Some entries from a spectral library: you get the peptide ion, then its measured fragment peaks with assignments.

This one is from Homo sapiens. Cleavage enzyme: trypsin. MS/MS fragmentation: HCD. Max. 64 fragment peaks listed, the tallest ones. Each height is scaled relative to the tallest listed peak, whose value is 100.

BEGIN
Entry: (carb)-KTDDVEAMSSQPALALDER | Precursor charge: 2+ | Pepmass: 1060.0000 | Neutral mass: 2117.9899
MZ,Relative,ion
155.08,8,
170.33,5,
171.20,4,
175.12,47,y1
190.22,5,
247.96,7,
269.73,6,
276.95,6,
304.16,100,y2
316.98,5,
332.11,23,int TDD
371.16,14,b3-17
383.20,5,
388.18,6,b3
419.19,8,y3
442.19,7,
468.17,8,
486.19,22,b4-17
503.22,7,b4
503.35,5,
526.88,5,
532.27,10,y4
586.28,6,y5-17
603.31,22,y5
604.31,6,
716.40,7,y6
716.78,7,
884.48,67,y8
989.58,12,
990.57,9,
1012.55,12,y9
1013.54,24,
1099.58,29,y10
1107.44,7,b10
1186.62,62,y11
1215.14,8,
1317.66,42,y12
1318.65,23,
1388.70,46,y13
1389.68,30,
1517.72,36,y14
1519.70,9,
1616.85,10,
1760.49,7,
END
ID confidence: secure, 99%